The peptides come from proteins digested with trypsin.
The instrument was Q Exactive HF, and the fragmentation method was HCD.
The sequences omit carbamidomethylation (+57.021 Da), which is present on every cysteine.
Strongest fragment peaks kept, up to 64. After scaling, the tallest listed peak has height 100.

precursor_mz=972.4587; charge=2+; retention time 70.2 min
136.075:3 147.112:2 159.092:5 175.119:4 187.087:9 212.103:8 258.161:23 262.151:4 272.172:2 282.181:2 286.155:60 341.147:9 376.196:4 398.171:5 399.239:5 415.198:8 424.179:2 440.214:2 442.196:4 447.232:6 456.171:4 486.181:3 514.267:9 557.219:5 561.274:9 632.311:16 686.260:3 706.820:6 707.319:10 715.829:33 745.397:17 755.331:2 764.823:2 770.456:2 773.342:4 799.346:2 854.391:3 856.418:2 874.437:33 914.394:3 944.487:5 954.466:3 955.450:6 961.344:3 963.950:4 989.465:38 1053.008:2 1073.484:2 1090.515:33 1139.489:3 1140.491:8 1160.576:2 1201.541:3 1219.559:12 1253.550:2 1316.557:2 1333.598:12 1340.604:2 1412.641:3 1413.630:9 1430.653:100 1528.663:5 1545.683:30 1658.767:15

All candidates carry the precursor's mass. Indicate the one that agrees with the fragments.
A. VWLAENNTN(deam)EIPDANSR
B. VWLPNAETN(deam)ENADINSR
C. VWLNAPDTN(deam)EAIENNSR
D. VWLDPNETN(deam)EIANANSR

D, sequence VWLDPNETN(deam)EIANANSR. Matches among the b and y ions: 9 for A, 9 for B, 8 for C and 21 for D.

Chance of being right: 99%
Matched peaks:
| m/z | ion |
|---|---|
| 159.092 | immonium W |
| 175.119 | y1 |
| 212.103 | internal PN |
| 258.161 | a2 |
| 262.151 | y2 |
| 286.155 | b2 |
| 341.147 | internal PNE |
| 376.196 | y3 |
| 399.239 | b3 |
| 415.198 | internal WLD |
| 440.214 | internal LDPN |
| 442.196 | internal PNET |
| 447.232 | y4 |
| 456.171 | internal DPNE |
| 514.267 | b4 |
| 557.219 | internal PNETN(deam) |
| 561.274 | y5 |
| 632.311 | y6 |
| 686.260 | internal PNETN(deam)E |
| 706.820 | y13-H2O 2+ |
| 707.319 | y13-NH3 2+ |
| 715.829 | y13 2+ |
| 745.397 | y7 |
| 764.823 | y14-NH3 2+ |
| 773.342 | y14 2+ |
| 874.437 | y8 |
| 955.450 | b8 |
| 963.950 | prec-NH3 2+ |
| 989.465 | y9 |
| 1073.484 | y10-NH3 |
| 1090.515 | y10 |
| 1201.541 | y11-H2O |
| 1219.559 | y11 |
| 1333.598 | y12 |
| 1412.641 | y13-H2O |
| 1413.630 | y13-NH3 |
| 1430.653 | y13 |
| 1528.663 | y14-NH3 |
| 1545.683 | y14 |
| 1658.767 | y15 |